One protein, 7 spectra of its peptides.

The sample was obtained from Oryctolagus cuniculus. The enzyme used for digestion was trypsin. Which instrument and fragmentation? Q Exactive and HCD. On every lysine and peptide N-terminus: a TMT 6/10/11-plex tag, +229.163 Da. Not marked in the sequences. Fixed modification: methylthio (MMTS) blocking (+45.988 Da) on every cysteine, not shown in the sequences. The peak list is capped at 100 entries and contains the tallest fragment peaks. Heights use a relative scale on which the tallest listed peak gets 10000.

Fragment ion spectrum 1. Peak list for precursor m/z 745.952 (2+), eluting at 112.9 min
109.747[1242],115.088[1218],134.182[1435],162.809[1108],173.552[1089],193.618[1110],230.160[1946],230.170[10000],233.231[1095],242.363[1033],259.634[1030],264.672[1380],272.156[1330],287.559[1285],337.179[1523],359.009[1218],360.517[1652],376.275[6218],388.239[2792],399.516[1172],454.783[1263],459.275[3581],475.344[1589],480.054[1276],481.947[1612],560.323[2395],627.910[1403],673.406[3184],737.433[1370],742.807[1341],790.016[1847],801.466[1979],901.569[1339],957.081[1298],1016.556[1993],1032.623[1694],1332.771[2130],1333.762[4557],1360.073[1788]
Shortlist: {"GTATLQSQVK": "99%"}
Assigned peaks: intact tag 230.170; y_1 376.275; b_2 388.239; b_3 459.275; y_2 475.344; b_4 560.323; b_5 673.406; prec-NH3++ 737.433; b_6 801.466; b_8 1016.556; y_7 1032.623

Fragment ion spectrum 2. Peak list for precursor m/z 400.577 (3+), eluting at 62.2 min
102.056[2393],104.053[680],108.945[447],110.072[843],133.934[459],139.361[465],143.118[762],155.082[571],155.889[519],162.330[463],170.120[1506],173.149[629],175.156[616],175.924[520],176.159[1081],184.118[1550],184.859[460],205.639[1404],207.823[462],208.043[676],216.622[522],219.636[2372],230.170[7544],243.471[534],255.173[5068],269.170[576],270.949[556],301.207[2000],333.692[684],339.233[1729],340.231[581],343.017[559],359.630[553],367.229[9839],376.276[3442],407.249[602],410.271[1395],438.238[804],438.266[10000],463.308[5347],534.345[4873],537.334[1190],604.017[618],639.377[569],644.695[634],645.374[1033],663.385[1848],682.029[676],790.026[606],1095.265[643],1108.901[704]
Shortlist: {"HAVEASK": "99%"}
Assigned peaks: immonium E 102.056; immonium H 110.072; b_1++ 184.118; b_2++ 219.636; intact tag 230.170; b_3++ 269.170; b_4++ 333.692; a_1 339.233; b_1 367.229; y_1 376.276; a_2 410.271; b_2 438.266; y_2 463.308; y_3 534.345; b_3 537.334; y_4-H2O 645.374; y_4 663.385

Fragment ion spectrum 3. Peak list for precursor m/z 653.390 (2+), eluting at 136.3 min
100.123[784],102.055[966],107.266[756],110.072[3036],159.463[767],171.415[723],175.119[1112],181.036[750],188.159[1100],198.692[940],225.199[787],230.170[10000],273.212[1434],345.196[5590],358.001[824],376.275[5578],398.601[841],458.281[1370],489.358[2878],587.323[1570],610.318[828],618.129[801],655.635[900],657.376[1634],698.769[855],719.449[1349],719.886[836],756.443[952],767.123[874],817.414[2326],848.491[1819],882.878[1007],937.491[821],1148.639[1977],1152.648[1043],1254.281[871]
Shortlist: {"DLETEIK": "98%"}
Assigned peaks: immonium E 102.055; intact tag 230.170; b_1 345.196; y_1 376.275; b_2 458.281; y_2 489.358; b_3 587.323; y_4 719.449; b_5 817.414; y_5 848.491

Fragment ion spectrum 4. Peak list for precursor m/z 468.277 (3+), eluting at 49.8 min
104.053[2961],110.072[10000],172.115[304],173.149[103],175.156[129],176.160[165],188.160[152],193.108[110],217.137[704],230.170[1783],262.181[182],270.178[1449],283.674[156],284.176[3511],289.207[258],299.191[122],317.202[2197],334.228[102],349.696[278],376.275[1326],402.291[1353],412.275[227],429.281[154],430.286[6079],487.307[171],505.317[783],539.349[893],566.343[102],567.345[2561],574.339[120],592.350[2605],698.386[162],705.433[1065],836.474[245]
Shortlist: {"SLHMLSEK": "99%"}
Assigned peaks: immonium M 104.053; immonium H 110.072; intact tag 230.170; b_3++ 284.176; a_1 289.207; b_1 317.202; b_4++ 349.696; y_1 376.275; a_2 402.291; b_2-H2O 412.275; b_2 430.286; y_2-H2O 487.307; y_2 505.317; a_3 539.349; b_3 567.345; y_3-H2O 574.339; y_3 592.350; b_4 698.386; y_4 705.433; y_5 836.474

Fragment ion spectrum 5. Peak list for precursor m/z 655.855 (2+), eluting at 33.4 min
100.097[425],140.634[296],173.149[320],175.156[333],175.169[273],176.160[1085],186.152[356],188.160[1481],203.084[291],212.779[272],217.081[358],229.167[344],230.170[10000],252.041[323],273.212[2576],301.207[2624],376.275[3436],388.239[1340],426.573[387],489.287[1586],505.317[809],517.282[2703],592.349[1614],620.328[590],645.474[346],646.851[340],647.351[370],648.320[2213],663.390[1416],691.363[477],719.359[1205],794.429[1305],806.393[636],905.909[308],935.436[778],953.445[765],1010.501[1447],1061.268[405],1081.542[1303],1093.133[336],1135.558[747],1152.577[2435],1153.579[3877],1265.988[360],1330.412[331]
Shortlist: {"ASEMASEK": "99%"}
Assigned peaks: internal-MA 203.084; internal-SE 217.081; intact tag 230.170; a_1 273.212; b_1 301.207; y_1 376.275; b_2 388.239; a_3 489.287; y_2 505.317; b_3 517.282; y_3 592.349; a_4 620.328; prec-H2O++ 646.851; prec-H2O++ iso1 647.351; b_4 648.320; y_4 663.390; a_5 691.363; b_5 719.359; y_5 794.429; b_6 806.393; b_7 935.436; y_7 1010.501

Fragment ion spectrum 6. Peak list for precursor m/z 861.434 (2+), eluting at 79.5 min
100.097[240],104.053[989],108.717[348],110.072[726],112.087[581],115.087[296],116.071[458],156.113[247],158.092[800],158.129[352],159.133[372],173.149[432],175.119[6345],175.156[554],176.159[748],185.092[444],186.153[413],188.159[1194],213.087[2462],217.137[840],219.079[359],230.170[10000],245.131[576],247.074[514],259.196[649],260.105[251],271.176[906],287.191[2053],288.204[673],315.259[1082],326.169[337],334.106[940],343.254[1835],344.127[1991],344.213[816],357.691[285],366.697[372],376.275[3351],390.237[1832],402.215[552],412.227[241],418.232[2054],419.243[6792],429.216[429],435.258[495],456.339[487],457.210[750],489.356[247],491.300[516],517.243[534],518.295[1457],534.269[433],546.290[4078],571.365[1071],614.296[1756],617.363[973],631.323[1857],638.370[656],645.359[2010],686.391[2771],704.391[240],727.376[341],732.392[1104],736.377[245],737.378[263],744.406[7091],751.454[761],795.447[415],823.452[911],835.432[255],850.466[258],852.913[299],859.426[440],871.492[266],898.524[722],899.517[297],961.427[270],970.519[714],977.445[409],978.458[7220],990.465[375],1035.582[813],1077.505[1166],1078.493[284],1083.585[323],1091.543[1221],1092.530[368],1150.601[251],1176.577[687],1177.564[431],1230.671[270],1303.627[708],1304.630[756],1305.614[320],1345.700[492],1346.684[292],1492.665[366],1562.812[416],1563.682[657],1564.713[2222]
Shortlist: {"GMQVSMDIPDMLR": "99%"}
Assigned peaks: immonium M 104.053; immonium R-NH3 112.087; y_1-NH3 158.092; y_1 175.119; internal-PD-CO 185.092; internal-PD 213.087; internal-ML-CO 217.137; internal-SM 219.079; intact tag 230.170; internal-ML 245.131; internal-MD 247.074; a_1 259.196; internal-MQ 260.105; y_2-NH3 271.176; b_1 287.191; y_2 288.204; internal-DIP 326.169; internal-SMD 334.106; internal-PDM 344.127; a_2 390.237; y_3-NH3 402.215; b_2 418.232; y_3 419.243; internal-MDIP 457.210; y_4-NH3 517.243; a_3 518.295; y_4 534.269; b_3 546.290; y_5-NH3 614.296; a_4 617.363; y_5 631.323; b_4 645.359; a_5 704.391; y_6-NH3 727.376; b_5 732.392; y_6 744.406; prec-NH3++ 852.913; y_7 859.426; b_7-NH3 961.427; b_7 978.458; y_8 990.465; y_9 1077.505; b_8 1091.543; y_10 1176.577; b_10 1303.627; y_11 1304.630

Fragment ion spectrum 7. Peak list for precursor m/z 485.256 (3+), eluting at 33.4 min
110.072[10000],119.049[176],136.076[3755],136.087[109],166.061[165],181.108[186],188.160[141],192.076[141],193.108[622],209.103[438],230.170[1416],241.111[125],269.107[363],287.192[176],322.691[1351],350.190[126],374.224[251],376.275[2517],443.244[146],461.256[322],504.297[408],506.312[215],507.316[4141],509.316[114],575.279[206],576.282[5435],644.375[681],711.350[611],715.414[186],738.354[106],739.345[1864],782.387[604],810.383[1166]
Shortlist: {"GSSDYAHMK": "99%"}
Assigned peaks: immonium H 110.072; immonium Y 136.076; internal-AH-CO 181.108; internal-AH 209.103; intact tag 230.170; internal-HM-CO 241.111; internal-HM 269.107; b_1 287.192; y_3++ 322.691; b_2 374.224; y_1 376.275; b_3-H2O 443.244; b_3 461.256; y_2 507.316; y_8-H2O++ 575.279; b_4 576.282; y_3 644.375; a_5 711.350; y_4 715.414; b_5 739.345; a_6 782.387; b_6 810.383

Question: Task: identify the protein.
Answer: Nebulette (NEBL, A0A5F9D632).

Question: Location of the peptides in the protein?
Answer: GSSDYAHMK (136-144), HAVEASK (219-225), GTATLQSQVK (330-339), ASEMASEK (441-448), DLETEIK (490-496), GMQVSMDIPDMLR (536-548), SLHMLSEK (866-873).

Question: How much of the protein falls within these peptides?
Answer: The peptides include 62 of the 1035 residues of the protein (6%).